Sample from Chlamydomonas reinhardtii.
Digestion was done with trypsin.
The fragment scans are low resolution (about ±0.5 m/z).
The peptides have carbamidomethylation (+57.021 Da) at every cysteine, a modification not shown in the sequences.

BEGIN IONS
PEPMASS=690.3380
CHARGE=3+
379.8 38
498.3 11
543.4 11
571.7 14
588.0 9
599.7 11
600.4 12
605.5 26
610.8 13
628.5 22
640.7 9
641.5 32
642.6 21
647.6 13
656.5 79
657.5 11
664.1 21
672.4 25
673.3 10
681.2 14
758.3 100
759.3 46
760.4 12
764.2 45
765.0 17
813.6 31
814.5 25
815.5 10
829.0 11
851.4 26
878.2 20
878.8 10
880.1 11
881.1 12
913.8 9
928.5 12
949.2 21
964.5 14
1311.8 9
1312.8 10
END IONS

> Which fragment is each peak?
y3 (498.3), y5 (758.3), y5^2 (379.8), y7 (928.5), y10^2 (628.5), y11^2 (664.1), y13^2 (764.2), y14^2 (813.6), y15^2 (878.2), y16^2 (913.8), y17^2 (949.2), b6 (543.4), b7 (672.4), b12^2 (571.7), b14 (1311.8), b14^2 (656.5), b14-18^2 (647.6), b7 isotope (673.3), y5 isotope (759.3)

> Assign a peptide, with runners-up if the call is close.
ATAAEVEAAKAQGLPYCYR
Reliability: 99%

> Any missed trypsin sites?
Missed after K10; count 1.

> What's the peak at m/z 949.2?
m/z 949.2 is assigned as y17^2, that is, the last 17 residues (AAEVEAAKAQGLPYCYR), charge 2+.

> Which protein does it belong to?
glutamate--tRNA ligase (CHLRE_07g313700v5, A0A2K3DII9), residues 192 to 210.